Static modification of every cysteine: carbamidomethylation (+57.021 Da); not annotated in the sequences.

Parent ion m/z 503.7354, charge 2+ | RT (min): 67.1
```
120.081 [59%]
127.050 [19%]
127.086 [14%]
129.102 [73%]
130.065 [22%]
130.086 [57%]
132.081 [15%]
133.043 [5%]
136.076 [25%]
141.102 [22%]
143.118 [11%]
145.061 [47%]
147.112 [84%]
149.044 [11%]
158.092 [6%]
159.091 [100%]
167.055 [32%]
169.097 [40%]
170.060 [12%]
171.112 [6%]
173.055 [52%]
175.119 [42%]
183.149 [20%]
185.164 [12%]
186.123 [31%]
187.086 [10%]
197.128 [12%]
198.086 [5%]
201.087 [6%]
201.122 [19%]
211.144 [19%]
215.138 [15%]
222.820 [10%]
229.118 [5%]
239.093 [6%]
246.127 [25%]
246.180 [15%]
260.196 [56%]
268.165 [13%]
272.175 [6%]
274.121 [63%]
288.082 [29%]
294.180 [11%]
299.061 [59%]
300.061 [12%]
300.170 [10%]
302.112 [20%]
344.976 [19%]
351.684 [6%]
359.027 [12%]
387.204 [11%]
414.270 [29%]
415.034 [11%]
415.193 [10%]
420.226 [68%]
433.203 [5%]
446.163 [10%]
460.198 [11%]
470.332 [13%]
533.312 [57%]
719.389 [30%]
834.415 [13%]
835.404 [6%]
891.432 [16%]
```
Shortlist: {"N(deam)GDWLCLK": "high"}
Formula: C44H67N11O14S
Monoisotopic mass: 1005.4590 Da
Precursor error: -2.7 ppm
Explained intensity: 46%
Backbone bonds with an ion: 7 of 7
Protein's organism: Mus musculus
Peak labels: y_1 (147.112), y_2 (260.196), y_3 (420.226), y_4 (533.312), y_5 (719.389), y_6 (834.415), y_7 (891.432), b_2 (173.055), b_3 (288.082), y_1-H2O (129.102), y_1-NH3 (130.086), y_5-NH3^2 (351.684), a_2 (145.061), int. LCL (387.204), int. WLC (460.198), Imm-C(cam) (133.043), Imm-W (159.091)

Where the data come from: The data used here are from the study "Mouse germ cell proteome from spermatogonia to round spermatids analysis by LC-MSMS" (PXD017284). Sample source (organism): Mus musculus. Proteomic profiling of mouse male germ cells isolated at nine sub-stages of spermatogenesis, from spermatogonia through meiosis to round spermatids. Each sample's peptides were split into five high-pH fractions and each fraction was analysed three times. Experimental condition: material: male germ cells; time: round spermatids; fraction: fraction 1. For digestion, trypsin was used. Mass spectrometer: Q Exactive HF. Fragmentation method: HCD.